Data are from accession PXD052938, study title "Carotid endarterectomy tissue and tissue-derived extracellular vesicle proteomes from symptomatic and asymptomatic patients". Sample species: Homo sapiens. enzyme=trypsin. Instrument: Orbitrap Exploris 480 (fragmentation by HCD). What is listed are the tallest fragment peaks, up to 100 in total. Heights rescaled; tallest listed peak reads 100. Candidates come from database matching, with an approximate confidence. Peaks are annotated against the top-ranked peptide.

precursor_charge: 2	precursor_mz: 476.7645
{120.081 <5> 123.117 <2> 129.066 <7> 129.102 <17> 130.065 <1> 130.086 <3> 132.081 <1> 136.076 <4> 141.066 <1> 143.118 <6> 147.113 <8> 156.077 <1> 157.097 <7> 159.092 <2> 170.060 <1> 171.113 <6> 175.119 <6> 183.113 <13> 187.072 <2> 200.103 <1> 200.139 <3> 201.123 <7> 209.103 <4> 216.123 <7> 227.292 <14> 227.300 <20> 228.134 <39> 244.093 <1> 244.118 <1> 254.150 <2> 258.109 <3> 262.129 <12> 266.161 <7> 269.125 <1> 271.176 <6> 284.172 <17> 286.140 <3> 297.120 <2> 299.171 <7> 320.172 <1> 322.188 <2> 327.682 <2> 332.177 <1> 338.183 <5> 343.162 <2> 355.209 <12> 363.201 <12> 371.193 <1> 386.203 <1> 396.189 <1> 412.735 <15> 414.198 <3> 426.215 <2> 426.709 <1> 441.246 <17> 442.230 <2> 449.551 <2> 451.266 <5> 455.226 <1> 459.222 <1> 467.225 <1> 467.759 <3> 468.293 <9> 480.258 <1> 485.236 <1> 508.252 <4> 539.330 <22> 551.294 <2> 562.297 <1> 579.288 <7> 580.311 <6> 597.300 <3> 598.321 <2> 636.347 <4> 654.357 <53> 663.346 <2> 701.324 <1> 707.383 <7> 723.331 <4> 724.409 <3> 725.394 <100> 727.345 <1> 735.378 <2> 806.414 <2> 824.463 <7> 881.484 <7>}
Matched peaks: 147.113 = y1 +K, 355.209 = y3 +HA, 468.293 = y4 +L, 299.171 = y5^2 +E, 725.394 = y6 +Q, 363.201 = y6^2, 824.463 = y7 +V, 412.735 = y7^2, 228.134 = b2 +QV, 485.236 = b4 +QE, 598.321 = b5 +L, 735.378 = b6 +H, 806.414 = b7 +A, 129.102 = y1-H2O, 130.086 = y1-NH3, 201.123 = y2-NH3, 451.266 = y4-NH3, 707.383 = y6-H2O, 338.183 = b3-H2O, 467.225 = b4-H2O, 580.311 = b5-H2O, 200.139 = a2, 467.759 = prec-H2O^2, 209.103 = internal HA, 258.109 = internal QE, 322.188 = internal LHA, 371.193 = internal QEL, 508.252 = internal QELH
Plausible peptides:
- QVQELHAK, probability 99%
Backbone bonds with an ion: 7 of 7 | Specificity: one end was not made by the enzyme | Order not fixed by the main ion series: none